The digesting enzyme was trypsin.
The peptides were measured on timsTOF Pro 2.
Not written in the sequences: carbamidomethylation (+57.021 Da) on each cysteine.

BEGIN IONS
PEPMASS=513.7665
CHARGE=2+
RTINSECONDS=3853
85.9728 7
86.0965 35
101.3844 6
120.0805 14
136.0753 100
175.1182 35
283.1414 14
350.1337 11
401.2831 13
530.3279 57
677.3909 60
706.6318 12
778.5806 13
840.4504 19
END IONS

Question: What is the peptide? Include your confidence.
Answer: ADYFEILR - very high

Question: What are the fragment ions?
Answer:
m/z 86.10: imm L/I
m/z 120.08: imm F
m/z 136.08: imm Y
m/z 175.12: y1
m/z 350.13: b3
m/z 401.28: y3
m/z 530.33: y4
m/z 677.39: y5
m/z 840.45: y6

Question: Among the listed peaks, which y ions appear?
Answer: y1, y3, y4, y5 and y6.

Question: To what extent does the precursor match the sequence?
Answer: Against the calculated m/z of 513.7664, the error is +0.2 ppm.